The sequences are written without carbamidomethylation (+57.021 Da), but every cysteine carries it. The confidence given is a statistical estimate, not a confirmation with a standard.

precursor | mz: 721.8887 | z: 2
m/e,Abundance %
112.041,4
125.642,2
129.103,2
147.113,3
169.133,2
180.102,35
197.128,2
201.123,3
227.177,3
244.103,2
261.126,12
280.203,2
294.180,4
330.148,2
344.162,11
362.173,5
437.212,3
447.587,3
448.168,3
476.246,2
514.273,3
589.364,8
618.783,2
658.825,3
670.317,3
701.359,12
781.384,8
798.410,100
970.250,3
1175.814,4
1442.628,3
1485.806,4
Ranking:
* LM[Oxidation]TVAIPPQNSAGK [0.90]
Modified residues: oxidation on M2
Chemical formula: C62H107N17O20S
Calculated monoisotopic mass: 1441.7599 Da
Error: +2.0 ppm
Backbone bonds with an ion: 6 of 13
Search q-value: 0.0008
From protein: Flagellar filament outer layer protein FlaA (TPE_2526, S6A1Z4)
Protein positions: 176-189
Neutral mass: 1441.763 Da
Order taken from the database: L1-M2, V4-I6, P8-Q9, N10-G13
Annotation: 798.410 [y8], 701.359 [y7], 261.126 [b2], 344.162 [b3-18], 781.384 [y8-17], 362.173 [b3], 201.123 [internal TV], 147.113 [y1], 437.212 [internal PPQN], 514.273 [b5-18], 476.246 [y5], 129.103 [y1-18], 197.128 [b2-64]

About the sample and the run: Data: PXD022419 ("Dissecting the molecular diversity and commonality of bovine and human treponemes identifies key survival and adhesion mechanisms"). The sample: organism: Treponema pedis; material: cell pellet. Proteins were digested with trypsin. Instrument = Q Exactive.